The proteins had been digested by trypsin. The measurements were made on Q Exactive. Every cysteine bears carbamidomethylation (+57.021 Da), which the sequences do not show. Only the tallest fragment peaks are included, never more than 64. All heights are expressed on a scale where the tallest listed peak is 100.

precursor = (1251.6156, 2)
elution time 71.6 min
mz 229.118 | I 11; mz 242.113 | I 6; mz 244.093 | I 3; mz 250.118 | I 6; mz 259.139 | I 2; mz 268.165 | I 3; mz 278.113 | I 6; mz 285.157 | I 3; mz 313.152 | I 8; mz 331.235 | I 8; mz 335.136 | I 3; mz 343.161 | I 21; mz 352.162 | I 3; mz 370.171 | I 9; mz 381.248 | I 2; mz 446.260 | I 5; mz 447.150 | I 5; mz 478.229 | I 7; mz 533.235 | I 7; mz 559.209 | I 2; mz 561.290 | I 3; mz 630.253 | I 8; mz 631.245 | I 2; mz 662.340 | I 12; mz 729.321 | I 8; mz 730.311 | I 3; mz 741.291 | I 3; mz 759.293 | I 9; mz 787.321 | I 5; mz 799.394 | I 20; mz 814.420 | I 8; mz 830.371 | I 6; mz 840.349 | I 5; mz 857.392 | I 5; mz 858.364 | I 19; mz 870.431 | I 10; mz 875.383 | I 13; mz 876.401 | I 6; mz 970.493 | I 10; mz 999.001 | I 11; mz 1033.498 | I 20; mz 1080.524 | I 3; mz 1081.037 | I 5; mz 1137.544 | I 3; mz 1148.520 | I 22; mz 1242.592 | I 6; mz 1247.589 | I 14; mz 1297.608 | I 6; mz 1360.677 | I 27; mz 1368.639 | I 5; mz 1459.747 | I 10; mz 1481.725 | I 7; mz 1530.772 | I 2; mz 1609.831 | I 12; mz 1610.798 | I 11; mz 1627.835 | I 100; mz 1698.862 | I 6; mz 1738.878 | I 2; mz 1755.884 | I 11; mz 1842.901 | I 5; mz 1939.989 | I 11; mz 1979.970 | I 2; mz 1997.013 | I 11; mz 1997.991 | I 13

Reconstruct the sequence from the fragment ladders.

Since the precursor at m/z 1251.6156 has charge 2+, its neutral mass is 2501.217 Da.

Reading from the C-terminal end, the y series starts at water plus a proton (19.018):
y ion 331.235: +312.217 = tentatively R + R
y ion 446.260: +115.025 = D
y ion 561.290: +115.030 = D
y ion 662.340: +101.050 = T
y ion 799.394: +137.054 = H
y ion 870.431: +71.037 = A
y ion 1033.498: +163.067 = Y
y ion 1148.520: +115.022 = D
y ion 1247.589: +99.069 = V
y ion 1360.677: +113.088 = L/I
y ion 1459.747: +99.070 = V
y ion 1530.772: +71.025 = A
y ion 1627.835: +97.063 = P
y ion 1698.862: +71.027 = A
y ion 1755.884: +57.022 = G
y ion 1842.901: +87.017 = S
From the last y ion up to MH+: 659.32 = an unassigned stretch

b series, reading in from the N-terminus, initial value a proton (1.007):
b2 229.118: +228.111 = a gap that fits D + L/I, or E + V, or M + P (order open)
b3 343.161: +114.043 = N
b ion 875.383: +532.222 = an unassigned stretch

Given the precursor mass, the b ion at 343.161 and the y ion at 1842.901 break bonds that are 317.17 apart: an unassigned stretch

Partial sequence: {228.111}N{317.17}SGAPAVLVDYAHTDD{312.217}. Mass does not tell L from I, so L stands for either.

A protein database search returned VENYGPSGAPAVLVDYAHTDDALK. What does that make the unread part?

The gap of 228.111 is VE, calculated 228.111.
The gap of 317.17 is YGP, calculated 317.138.
The gap of 312.217 is ALK, calculated 312.216.
Its calculated mass is 2501.207 Da, and the precursor gives 2501.217.

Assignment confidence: near certain, 99%
Peaks accounted for: b2 (229.118), int. GPS (242.113), int. EN (244.093), int. NY-CO (250.118), int. PAV (268.165), int. NY (278.113), int. PSGA (313.152), y3 (331.235), int. NYG (335.136), b3 (343.161), int. PAVL (381.248), y4 (446.260), y5 (561.290), y6 (662.340), b7-H2O (729.321), b7-NH3 (730.311), b8-NH3 (787.321), y7 (799.394), y15 2+ (814.420), b9-H2O (857.392), b9-NH3 (858.364), y8 (870.431), b9 (875.383), y19 2+ (970.493), y20 2+ (999.001), y9 (1033.498), y21 2+ (1080.524), y22 2+ (1137.544), y10 (1148.520), p-H2O 2+ (1242.592), y11 (1247.589), y12 (1360.677), y13 (1459.747), y14 (1530.772), y15-H2O (1609.831), y15-NH3 (1610.798), y15 (1627.835), y16 (1698.862), y17-NH3 (1738.878), y17 (1755.884), y18 (1842.901), y19 (1939.989), y20-NH3 (1979.970), y20 (1997.013)